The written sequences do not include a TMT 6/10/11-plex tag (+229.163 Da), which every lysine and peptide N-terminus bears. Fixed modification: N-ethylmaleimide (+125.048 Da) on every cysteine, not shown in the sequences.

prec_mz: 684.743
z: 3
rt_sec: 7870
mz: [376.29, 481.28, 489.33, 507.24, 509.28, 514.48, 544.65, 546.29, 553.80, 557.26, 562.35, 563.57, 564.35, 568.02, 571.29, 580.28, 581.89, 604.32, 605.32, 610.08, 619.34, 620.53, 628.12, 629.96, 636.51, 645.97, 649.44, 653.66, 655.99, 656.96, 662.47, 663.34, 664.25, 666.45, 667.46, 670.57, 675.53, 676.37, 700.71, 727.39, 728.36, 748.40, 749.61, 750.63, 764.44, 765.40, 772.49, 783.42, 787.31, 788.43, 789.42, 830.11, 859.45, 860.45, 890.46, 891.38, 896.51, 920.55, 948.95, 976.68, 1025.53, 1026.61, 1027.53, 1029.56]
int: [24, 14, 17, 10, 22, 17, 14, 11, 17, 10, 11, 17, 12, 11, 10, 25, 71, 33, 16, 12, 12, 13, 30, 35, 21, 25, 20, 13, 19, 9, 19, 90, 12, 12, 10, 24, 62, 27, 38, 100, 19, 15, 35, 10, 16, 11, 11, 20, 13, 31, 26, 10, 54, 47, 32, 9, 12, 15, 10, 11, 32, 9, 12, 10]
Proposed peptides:
1. VLDILLEHYPALITGR, probability 0.99
Molecular formula: C93[13C]4H159N22[15N]O25; Intensity explained: 31%; Bonds covered: 6 of 15; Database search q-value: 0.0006; From protein: Testis-expressed protein 10 (Tex10, Q3URQ0); Organism: Mus musculus; Stretches of unproven order: V1-D3, P10-R16
Matched peaks: y7 (727.39) | b9(2+) (663.34) | b8(2+) (581.89) | y8 (890.46) | b7 (1025.53) | b5 (783.42) | y7 iso1 (728.36) | y9(2+) (514.48) | y13(2+) (748.40) | y9 (1027.53) | b6 (896.51) | b3 (557.26) | y8 iso1 (891.38) | b7 iso1 (1026.61)

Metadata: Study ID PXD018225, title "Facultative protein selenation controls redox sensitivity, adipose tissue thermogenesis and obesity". Taxon: Mus musculus. Protein digestion was performed with trypsin. Mass spectrometer LTQ Orbitrap Velos, fragmentation CID. Fragment tolerance: 0.5 m/z.